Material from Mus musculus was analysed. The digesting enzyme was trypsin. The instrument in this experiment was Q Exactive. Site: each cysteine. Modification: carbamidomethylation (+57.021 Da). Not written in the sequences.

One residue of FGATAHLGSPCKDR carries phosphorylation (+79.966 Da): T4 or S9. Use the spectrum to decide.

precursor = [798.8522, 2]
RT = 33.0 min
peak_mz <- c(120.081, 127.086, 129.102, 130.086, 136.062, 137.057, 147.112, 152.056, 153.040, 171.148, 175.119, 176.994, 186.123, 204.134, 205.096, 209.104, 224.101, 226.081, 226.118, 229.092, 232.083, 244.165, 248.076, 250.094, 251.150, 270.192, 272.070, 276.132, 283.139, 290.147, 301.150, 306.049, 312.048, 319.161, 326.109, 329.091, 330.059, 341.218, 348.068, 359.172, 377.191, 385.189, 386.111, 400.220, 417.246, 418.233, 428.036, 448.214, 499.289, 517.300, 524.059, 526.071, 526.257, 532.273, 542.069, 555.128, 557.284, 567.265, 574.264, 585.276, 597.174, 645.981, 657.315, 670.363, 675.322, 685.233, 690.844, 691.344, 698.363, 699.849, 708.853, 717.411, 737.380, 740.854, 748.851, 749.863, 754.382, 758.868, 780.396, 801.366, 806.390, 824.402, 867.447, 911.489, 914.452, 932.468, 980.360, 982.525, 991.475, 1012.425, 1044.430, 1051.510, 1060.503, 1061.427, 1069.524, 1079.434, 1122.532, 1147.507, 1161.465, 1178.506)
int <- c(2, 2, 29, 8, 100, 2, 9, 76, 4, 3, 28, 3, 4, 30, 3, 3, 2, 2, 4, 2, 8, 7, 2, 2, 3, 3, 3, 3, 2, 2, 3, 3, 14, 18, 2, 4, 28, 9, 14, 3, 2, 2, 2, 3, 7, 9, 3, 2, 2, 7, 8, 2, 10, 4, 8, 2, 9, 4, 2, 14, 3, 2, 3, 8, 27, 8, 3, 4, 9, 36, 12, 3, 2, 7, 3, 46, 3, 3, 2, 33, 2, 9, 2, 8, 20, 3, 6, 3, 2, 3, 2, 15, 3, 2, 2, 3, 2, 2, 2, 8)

The evidence from b6 at 585.276, b7 at 698.363 and y8 at 1012.425 fits S9 and not T4. FGATAHLGS(ph)PCKDR, with S9 as the site.

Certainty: near certain
Peak identities: 175.12 y1 | 290.15 y2 | 418.23 y3 | 675.32 y5 | 1012.43 y8 | 205.10 b2 | 276.13 b3 | 448.21 b5 | 585.28 b6 | 698.36 b7 | 657.32 y5-H2O | 801.37 y7-H3PO4 | 914.45 y8-H3PO4 | 1051.51 y9-H3PO4 | 526.26 y9-H3PO4++ | 1122.53 y10-H3PO4 | 359.17 b4-H2O | 567.27 b6-H2O | 737.38 b8-H2O | 824.40 b9-H3PO4 | 1161.47 b11-H2O | 557.28 a6 | 670.36 a7 | 749.86 precursor-H3PO4++ | 301.15 internal GATA | 120.08 immonium F